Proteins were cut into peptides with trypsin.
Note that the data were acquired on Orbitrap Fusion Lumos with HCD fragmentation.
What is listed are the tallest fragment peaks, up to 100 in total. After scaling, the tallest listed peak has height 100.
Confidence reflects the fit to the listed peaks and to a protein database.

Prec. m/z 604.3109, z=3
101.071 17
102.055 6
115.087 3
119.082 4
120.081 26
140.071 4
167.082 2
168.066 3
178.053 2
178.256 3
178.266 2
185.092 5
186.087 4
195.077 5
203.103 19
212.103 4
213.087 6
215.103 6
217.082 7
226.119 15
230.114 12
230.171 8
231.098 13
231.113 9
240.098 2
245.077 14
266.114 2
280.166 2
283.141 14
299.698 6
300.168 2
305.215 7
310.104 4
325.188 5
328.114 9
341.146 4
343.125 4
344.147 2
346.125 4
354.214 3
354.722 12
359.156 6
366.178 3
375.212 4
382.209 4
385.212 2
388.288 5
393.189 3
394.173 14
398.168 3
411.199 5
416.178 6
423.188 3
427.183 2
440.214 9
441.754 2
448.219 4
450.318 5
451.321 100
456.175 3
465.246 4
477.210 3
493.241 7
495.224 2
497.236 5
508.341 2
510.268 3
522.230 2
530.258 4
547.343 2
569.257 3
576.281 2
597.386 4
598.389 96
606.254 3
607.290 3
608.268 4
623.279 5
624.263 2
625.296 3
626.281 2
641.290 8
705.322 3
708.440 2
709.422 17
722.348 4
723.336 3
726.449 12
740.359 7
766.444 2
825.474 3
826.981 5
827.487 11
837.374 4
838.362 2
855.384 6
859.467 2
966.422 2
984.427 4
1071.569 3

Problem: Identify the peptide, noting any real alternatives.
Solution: TEQGPQVDETQFK[TMTpro] (confidence 0.99)

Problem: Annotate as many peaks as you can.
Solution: 101.071 -> imm Q, 102.055 -> imm E, 120.081 -> imm F, 186.087 -> int(QG), 203.103 -> a2, 212.103 -> int(TQ-H2O), 213.087 -> b2-H2O, 215.103 -> int(VD), 217.082 -> int(DE-CO), 226.119 -> int(PQ), 230.114 -> int(TQ), 231.098 -> b2, 245.077 -> int(DE), 283.141 -> int(QGP), 299.698 -> y2^2, 305.215 -> cleaved tag, 325.188 -> int(PQV), 328.114 -> int(DET-H2O), 341.146 -> b3-H2O, 344.147 -> int(VDE), 346.125 -> int(DET), 359.156 -> b3, 382.209 -> int(GPQV), 398.168 -> b4-H2O, 411.199 -> int(QGPQ), 416.178 -> b4, 440.214 -> int(PQVD), 451.321 -> y1, 495.224 -> b5-H2O, 569.257 -> int(PQVDE), 598.389 -> y2, 623.279 -> b6-H2O, 624.263 -> b6-NH3, 641.290 -> b6, 708.440 -> y3-H2O, 709.422 -> y3-NH3, 722.348 -> b7-H2O, 723.336 -> b7-NH3, 726.449 -> y3, 740.359 -> b7, 837.374 -> b8-H2O, 838.362 -> b8-NH3, 855.384 -> b8, 966.422 -> b9-H2O, 984.427 -> b9, 1071.569 -> y6

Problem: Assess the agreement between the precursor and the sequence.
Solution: The calculated m/z equals 604.3096; accordingly, the error equals +2.2 ppm.